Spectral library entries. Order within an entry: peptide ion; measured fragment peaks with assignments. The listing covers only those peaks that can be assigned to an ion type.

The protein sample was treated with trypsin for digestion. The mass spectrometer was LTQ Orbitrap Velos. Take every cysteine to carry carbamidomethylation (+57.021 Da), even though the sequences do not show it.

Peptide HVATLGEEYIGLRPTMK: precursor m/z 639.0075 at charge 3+
```text
102.055 (23) "imm. E"
110.071 (82) "imm. H"
129.102 (20) "y1-H2O"
130.086 (16) "y1-NH3"
136.075 (80) "imm. Y"
147.113 (11) "y1"
173.092 (7) "int. AT"
187.071 (10) "int. GE"
209.139 (100) "a2"
237.134 (50) "b2"
290.160 (18) "b3-H2O"
308.172 (7) "b3"
391.209 (9) "b4-H2O"
409.218 (12) "b4"
476.251 (10) "y4"
504.297 (7) "b5-H2O"
522.301 (8) "b5"
539.808 (6) "y9++"
579.323 (15) "b6"
632.348 (9) "y5"
708.364 (24) "b7"
745.446 (11) "y6"
785.433 (8) "y7-NH3"
802.457 (81) "y7"
810.426 (8) "b15-H2O++"
837.409 (33) "b8"
839.944 (6) "y15++"
915.544 (40) "y8"
1078.599 (25) "y9"
1207.665 (10) "y10"
1393.711 (18) "y12"
```
Est. probability: 99%